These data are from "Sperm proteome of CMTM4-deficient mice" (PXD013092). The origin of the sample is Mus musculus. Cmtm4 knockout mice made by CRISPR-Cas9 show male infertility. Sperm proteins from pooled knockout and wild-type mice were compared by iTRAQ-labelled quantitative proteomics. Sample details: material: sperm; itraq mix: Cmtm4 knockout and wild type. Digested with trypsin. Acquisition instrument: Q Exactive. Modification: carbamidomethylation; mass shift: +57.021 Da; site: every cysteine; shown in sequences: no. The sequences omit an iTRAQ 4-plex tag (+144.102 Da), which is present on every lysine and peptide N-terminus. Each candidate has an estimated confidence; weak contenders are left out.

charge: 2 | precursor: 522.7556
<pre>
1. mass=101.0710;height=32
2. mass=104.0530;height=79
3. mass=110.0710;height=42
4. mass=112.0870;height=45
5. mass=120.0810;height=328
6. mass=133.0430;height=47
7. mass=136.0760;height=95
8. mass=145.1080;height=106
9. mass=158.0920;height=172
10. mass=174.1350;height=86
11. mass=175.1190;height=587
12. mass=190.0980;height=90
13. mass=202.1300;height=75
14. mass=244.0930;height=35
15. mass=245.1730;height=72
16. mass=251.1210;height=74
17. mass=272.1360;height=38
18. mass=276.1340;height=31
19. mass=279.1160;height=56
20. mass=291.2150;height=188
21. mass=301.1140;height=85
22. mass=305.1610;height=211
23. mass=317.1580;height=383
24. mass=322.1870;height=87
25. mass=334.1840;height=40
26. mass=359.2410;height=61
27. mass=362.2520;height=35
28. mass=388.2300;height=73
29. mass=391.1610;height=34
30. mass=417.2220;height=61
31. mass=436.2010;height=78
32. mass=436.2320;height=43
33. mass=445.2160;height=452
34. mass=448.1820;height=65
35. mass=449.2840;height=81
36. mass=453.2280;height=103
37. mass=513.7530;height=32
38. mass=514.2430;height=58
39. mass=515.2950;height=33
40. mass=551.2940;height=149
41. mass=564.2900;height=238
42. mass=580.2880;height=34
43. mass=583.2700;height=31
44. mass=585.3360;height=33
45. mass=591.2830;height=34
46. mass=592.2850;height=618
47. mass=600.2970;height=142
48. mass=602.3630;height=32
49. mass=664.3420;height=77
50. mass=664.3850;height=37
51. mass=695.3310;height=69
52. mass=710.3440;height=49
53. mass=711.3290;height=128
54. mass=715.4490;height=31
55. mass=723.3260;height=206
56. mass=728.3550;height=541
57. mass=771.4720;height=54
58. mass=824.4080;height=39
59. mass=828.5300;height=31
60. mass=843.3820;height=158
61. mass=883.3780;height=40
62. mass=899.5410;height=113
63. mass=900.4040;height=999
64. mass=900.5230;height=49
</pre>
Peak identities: 175.1190 y1 +R; 322.1870 y2 +F; 453.2280 y3 +M; 600.2970 y4 +F; 728.3550 y5 +Q; 843.3820 y6 +D; 202.1300 b1 +G; 317.1580 b2 +D; 445.2160 b3 +Q; 592.2850 b4 +F; 723.3260 b5 +M; 158.0920 y1-NH3; 305.1610 y2-NH3; 436.2010 y3-NH3; 583.2700 y4-NH3; 711.3290 y5-NH3; 174.1350 a1; 417.2220 a3; 564.2900 a4; 695.3310 a5; 513.7530 prec-H2O²⁺; 514.2430 prec-NH3²⁺; 244.0930 int. DQ; 251.1210 int. FM-CO; 276.1340 int. QF; 279.1160 int. FM; 391.1610 int. DQF; 101.0710 Q immonium; 104.0530 M immonium; 112.0870 R-NH3 immonium; 120.0810 F immonium; 145.1080 intact tag
Call: GDQFMFR
Est. probability: 0.99
Mods: only the fixed ones | Precursor mass error: -1.3 ppm | Explained intensity: 65% | Bonds covered: 6 of 6 | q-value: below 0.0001 | From protein: Calcium/calmodulin-dependent protein kinase type IV (Camk4, P08414) | Residues: 242-248 | Protein's organism: Mus musculus